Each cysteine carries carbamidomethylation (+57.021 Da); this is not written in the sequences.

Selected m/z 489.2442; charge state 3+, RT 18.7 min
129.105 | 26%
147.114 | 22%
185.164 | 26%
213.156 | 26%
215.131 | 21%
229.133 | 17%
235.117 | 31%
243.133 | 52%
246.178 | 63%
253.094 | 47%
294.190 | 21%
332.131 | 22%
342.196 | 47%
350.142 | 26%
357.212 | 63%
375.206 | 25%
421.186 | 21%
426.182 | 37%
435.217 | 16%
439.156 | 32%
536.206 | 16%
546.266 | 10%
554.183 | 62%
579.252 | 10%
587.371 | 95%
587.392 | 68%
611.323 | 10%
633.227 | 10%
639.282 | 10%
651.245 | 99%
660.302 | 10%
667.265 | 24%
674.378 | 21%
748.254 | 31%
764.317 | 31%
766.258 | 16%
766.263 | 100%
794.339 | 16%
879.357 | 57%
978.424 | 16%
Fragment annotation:
b7 766.263
b6 651.245
y5 587.371
y2 246.178
y3-H2O 357.212
b8 879.357
internal LE 243.133
internal HD 253.094
internal HDAD 439.156
internal PH 235.117
b7-H2O 748.254
b3 350.142
b3-H2O 332.131
y1 147.114
y5(2+) 294.190
b5 536.206
b9 978.424
b6-H2O 633.227
b12(2+) 660.302
Suggested sequence: DPHDADDIVLEVK
Confidence: 0.99
Modified residues: none; Elemental formula: C63H100N16O24; Calculated mass: 1464.7096 Da; Precursor error: +0.8 ppm; Intensity explained: 60%; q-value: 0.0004; Residues the ladder does not order: D1-H3, D4-A5, L10-E11

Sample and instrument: The study checks expression of a recombinant fusion protein (MPB70 C-terminal region with the SARS-CoV-2 spike receptor-binding domain) in Mycobacterium bovis BCG. Culture filtrate and cell lysate of parental BCG and recombinant BCG 70C-RBD were separated by SDS-PAGE, and bands near 40 and 60 kDa were analysed by LC-MS/MS. Sauton medium cultures; culture filtrate and cell lysate separated by SDS-PAGE; 40 and 60 kDa bands excised, reduced, alkylated, in-gel trypsin digestion; nanoLC on TripleTOF 5600+ in data-dependent mode. Sample conditions: organism: Mycobacterium bovis BCG; medium: Sauton medium; extract: SDS-PAGE gel band, in-gel trypsin digest. Proteolysis: trypsin. Mass spectrometer used: TripleTOF 5600.